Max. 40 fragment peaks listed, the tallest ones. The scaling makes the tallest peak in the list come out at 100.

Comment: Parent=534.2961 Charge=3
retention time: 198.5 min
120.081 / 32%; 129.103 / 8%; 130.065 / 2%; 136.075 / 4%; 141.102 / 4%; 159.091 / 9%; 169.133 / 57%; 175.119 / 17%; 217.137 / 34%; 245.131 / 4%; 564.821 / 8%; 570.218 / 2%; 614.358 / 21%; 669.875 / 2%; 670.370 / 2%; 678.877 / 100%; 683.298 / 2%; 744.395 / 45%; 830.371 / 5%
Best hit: LMEVIREELEAIR
Confidence: highly likely, 90%
Chemical formula: C69H121N19O22S
Intensity explained: 65%
Cleavages seen: 5 of 12
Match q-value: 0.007
Order not shown by the fragments: I5-I12
Fragment annotation: 175.12 = y1+ +R; 564.82 = y9++; 614.36 = y10++ +V; 678.88 = y11++ +E; 744.40 = y12++ +M; 245.13 = b2+ +LM; 669.88 = y11-H2O++; 670.37 = y11-NH3++; 217.14 = a2+

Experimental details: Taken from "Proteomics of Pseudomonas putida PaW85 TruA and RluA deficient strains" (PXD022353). The sample originates from Pseudomonas putida KT2440. The sample: strain: PaW85 (KT2440 isogenic); material: whole cells; genotype: truA deletion; medium: M9 glucose + casamino acids; time: mid-log phase. Peptides were produced with trypsin as the protease. The experiment used LTQ Orbitrap XL as its mass spectrometer.